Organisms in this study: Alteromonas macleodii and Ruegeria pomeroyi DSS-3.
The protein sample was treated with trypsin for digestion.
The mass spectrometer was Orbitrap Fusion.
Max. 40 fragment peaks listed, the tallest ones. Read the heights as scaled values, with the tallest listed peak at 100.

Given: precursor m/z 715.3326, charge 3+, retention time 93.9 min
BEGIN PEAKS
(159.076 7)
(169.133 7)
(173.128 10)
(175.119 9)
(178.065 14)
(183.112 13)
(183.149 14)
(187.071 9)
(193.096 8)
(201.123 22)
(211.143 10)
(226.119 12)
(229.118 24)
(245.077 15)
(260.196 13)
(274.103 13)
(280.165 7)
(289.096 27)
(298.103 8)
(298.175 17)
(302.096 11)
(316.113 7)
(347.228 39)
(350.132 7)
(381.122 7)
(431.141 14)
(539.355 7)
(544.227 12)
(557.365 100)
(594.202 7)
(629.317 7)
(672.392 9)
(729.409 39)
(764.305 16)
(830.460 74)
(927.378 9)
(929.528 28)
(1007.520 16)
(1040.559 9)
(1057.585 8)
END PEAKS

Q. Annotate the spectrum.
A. 260.196 = y2; 347.228 = y3; 557.365 = y5; 672.392 = y6; 729.409 = y7; 830.460 = y8; 929.528 = y9; 1057.585 = y10; 229.118 = b2; 544.227 = b5; 764.305 = b7; 927.378 = b8; 539.355 = y5-H2O; 1040.559 = y10-NH3; 201.123 = a2; 159.076 = internal-TG; 183.149 = internal-PI-CO; 187.071 = internal-EG; 211.143 = internal-PI; 245.077 = internal-DE; 274.103 = internal-TGD; 280.165 = internal-PIS-H2O; 289.096 = internal-C(cam)Q; 298.103 = internal-EGE-H2O; 298.175 = internal-PIS; 302.096 = internal-DEG; 316.113 = internal-EGE; 350.132 = internal-GEY; 381.122 = internal-GYC(cam); 431.141 = internal-DEGE

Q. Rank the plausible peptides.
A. IDEGEYGYC(cam)QVTGDPISLK
Conf.: near certain

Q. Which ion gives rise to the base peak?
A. It is y5 at m/z 557.365: the last 5 residues (PISLK), charge 1+.